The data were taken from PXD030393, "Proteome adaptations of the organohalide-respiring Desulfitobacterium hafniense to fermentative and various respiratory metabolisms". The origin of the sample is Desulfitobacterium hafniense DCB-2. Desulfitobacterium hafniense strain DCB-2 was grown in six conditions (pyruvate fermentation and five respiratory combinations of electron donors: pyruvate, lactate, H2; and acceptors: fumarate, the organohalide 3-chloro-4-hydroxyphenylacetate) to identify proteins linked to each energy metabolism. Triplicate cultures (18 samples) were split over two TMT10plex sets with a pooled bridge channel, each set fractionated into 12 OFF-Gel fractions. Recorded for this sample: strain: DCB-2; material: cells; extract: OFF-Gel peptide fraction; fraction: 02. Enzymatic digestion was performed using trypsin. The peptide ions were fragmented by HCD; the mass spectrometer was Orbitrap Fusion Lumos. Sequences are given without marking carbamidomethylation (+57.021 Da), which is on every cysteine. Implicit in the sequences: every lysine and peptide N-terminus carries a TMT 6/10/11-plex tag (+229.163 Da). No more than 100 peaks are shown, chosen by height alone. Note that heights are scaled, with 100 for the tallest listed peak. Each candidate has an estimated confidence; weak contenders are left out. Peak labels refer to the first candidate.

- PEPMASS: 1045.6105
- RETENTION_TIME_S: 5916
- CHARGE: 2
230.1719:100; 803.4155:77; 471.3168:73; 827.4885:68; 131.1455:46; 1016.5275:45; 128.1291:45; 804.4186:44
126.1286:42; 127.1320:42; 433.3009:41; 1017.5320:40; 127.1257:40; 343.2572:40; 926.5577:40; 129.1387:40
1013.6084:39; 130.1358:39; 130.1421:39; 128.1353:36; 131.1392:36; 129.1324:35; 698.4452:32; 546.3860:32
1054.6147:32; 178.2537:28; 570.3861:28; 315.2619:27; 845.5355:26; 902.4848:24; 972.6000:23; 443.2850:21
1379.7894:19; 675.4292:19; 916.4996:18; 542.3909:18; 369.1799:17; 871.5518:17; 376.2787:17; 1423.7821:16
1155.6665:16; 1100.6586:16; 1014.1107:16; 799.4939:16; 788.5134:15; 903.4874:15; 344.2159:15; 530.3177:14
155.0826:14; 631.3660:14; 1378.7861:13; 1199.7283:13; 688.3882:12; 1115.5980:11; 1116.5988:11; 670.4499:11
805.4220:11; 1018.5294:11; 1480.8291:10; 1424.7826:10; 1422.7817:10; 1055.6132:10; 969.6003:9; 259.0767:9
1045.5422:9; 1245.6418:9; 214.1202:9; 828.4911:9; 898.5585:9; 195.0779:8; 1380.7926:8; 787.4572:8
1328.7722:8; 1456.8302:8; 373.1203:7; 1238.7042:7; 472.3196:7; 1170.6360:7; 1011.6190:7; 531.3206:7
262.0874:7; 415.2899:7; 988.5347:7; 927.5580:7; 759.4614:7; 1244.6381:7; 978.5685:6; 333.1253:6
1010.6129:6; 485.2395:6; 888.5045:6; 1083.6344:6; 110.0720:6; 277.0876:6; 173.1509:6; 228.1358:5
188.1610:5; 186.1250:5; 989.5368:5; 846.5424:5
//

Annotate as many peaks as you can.
reporter ion 126.13
reporter ion 127.13
reporter ion 127.13
reporter ion 128.13
reporter ion 128.14
reporter ion 129.13
reporter ion 129.14
reporter ion 130.14
reporter ion 130.14
reporter ion 131.14
reporter ion 131.15
intact tag 230.17
a1 315.26
b1 343.26
y1 376.28
y2-H2O 415.29
y2 433.30
b2 471.32
b2 isotope 472.32
QVQE internal 485.24
a3 542.39
y3 546.39
b3 570.39
a4 670.45
y4 675.43
b4 698.45
y5 788.51
a5 799.49
b5 827.49
b5 isotope 828.49
y6-CH4SO 871.55
a6 898.56
b6 926.56
b6 isotope 927.56
y7-CH4SO 972.60
prec-CH4SO 2+ 1013.61
prec-CH4SO 2+ isotope 1014.11
b7 1054.61
b7 isotope 1055.61
y8-CH4SO 1100.66
b8 1155.67
y9-CH4SO 1199.73
b9-CH4SO 1238.70
y10-CH4SO 1328.77
y11-CH4SO 1456.83
b11-CH4SO 1480.83

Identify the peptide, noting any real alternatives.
{"IQVQEVQTM[+15.9949]LELGK": "99%"}

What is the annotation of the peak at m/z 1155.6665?
Peak at m/z 1155.6665, assigned b8: the first 8 residues (IQVQEVQT), charge 1+.